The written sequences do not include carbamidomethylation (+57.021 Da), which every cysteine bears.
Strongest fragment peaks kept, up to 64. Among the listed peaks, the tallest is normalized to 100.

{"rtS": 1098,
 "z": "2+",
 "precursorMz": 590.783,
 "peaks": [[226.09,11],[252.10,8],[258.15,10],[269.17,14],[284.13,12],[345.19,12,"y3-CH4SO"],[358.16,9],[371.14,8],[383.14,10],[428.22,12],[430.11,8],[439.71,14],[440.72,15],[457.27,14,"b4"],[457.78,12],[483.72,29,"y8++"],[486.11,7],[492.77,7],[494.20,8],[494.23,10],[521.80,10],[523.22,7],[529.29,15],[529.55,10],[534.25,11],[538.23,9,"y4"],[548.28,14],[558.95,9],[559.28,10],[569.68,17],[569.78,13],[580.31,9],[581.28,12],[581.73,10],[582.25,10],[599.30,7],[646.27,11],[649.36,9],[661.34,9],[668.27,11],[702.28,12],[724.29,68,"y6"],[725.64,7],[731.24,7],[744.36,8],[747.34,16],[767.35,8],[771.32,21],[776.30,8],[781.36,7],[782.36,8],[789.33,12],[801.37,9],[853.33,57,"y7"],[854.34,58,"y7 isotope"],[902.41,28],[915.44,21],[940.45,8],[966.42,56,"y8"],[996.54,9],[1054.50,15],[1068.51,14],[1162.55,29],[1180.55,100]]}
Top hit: TLLEGEESRM(ox)
Confidence in the match: possible, 50%
Close rivals: none close
Measured neutral mass: 1179.551 Da

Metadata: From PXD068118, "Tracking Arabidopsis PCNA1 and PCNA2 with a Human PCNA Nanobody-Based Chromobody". Organism of origin: Arabidopsis thaliana. Conditions of this sample: material: flower buds; genotype: pPCNA1-PCNA1-TagRFP expressing; treatment: pull-down with RFP-Trap; extract: formaldehyde cross-linked RFP-Trap immunoprecipitate. Protease used: trypsin. What were the spectra measured on? timsTOF Pro 2.